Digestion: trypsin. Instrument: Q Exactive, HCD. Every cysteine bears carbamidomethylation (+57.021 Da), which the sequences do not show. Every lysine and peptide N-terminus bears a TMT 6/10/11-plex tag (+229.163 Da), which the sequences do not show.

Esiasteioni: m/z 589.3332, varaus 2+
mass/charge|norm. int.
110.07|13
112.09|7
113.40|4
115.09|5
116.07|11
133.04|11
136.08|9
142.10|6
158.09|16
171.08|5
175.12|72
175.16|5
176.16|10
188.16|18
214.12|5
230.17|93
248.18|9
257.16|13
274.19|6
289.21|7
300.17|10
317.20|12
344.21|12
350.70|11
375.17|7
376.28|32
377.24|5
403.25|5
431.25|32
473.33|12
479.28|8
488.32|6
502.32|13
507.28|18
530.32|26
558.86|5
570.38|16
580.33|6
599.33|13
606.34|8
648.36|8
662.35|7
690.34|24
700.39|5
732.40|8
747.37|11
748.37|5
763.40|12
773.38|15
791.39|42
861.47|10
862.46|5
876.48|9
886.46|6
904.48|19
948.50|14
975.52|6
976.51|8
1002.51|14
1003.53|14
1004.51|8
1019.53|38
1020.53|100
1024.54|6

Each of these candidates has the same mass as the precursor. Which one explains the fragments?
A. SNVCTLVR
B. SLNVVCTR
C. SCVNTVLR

A
How many b and y ions match? 10 for A, 5 for B and 7 for C.

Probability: 0.99
Annotation:
imm R-NH3	112.09
imm C(cam)	133.04
y1-NH3+	158.09
y1+	175.12
cleaved tag	230.17
y2-NH3+	257.16
y2+	274.19
a1+	289.21
b1+	317.20
int(CTL)	375.17
a2+	403.25
b2+	431.25
y4+	488.32
a3+	502.32
b3+	530.32
precursor-H2O++	580.33
a4+	662.35
b4+	690.34
a5+	763.40
b5-H2O+	773.38
b5+	791.39
y7+	861.47
a6+	876.48
b6-H2O+	886.46
b6+	904.48